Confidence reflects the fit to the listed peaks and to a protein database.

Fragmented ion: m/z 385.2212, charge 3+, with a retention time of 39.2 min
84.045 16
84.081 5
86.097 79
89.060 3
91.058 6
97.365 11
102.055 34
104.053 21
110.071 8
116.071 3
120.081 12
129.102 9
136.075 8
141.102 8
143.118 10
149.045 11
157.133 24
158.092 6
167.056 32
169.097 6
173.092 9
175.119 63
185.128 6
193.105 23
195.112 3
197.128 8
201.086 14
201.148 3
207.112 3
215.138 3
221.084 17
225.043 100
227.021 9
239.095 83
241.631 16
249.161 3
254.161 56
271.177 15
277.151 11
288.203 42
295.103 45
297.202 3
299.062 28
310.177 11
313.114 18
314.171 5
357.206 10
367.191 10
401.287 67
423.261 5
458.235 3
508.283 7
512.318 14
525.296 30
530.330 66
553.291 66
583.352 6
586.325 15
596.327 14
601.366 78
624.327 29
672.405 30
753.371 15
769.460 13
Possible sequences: {"RPMPAAEILR": "high, 99%"}
PTMs: none | Elemental formula: C50H88N16O13S | Calculated monoisotopic mass: 1152.6437 Da | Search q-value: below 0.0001 | Protein match: Methionyl-tRNA formyltransferase (fmt, A1AZR0) | Protein positions: 279-288 | Organism: Paracoccus denitrificans | Precursor neutral mass: 1152.642 Da
Fragment annotation: imm L/I 86.097, y5 601.366, y3 401.287, b5 553.291, y4 530.330, y1 175.119, b2 254.161, y2 288.203, imm E 102.055, y6 672.405, a5 525.296, b6 624.327, b3^2+ 193.105, imm M 104.053, b4^2+ 241.631, imm E-H2O 84.045, b7 753.371, y2-NH3 271.177, int(AE) 201.086, y4-H2O 512.318, y7 769.460, b5^2+ 277.151, a3 357.206, b3-H2O 367.191, int(AE-CO) 173.092, int(PA-CO) 141.102, y5-H2O 583.352, int(PA) 169.097, y1-NH3 158.092, int(AEI) 314.171, y3^2+ 201.148

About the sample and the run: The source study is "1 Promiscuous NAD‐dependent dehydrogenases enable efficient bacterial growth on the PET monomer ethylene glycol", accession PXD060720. Organism(s): Paracoccus denitrificans SD1. The sample: material: cells. Peptides were generated by digestion with trypsin. The measurements used Orbitrap Exploris 480 as the mass spectrometer and HCD for fragmentation.